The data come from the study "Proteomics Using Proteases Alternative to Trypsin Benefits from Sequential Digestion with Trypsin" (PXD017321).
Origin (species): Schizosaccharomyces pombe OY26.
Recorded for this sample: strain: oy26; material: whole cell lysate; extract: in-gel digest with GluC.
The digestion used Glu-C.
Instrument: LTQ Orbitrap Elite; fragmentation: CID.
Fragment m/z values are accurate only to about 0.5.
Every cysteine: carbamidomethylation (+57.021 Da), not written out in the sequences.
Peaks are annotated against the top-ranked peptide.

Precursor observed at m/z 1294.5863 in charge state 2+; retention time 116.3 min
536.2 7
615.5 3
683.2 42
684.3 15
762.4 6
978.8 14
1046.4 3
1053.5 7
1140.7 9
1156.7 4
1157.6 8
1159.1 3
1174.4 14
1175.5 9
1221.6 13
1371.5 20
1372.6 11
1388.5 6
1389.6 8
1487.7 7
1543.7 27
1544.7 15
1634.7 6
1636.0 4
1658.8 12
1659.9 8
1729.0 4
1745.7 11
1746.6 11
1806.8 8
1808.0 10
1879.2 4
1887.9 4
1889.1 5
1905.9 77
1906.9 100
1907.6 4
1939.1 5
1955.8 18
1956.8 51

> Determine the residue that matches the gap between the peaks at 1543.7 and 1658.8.
With a residue mass of 115.0, aspartate (D) matches the gap of 115.1.

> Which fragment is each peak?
[(1906.9, "b18 13C"), (1905.9, "b18"), (683.2, "y5"), (1543.7, "y13"), (1371.5, "y11"), (1955.8, "y17"), (684.3, "y5 13C"), (1544.7, "y13 13C"), (978.8, "y17^2"), (1658.8, "y14"), (1372.6, "y11 13C"), (1746.6, "y15 13C"), (1745.7, "y15"), (1808.0, "b17 13C"), (1140.7, "y9"), (1659.9, "y14 13C"), (1806.8, "b17"), (1053.5, "y8"), (1887.9, "b18-H2O"), (615.5, "b6-H2O"), (1159.1, "y20^2")]

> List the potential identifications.
1) GTLFVDPLSDGDACSRDVPYFQE: very strong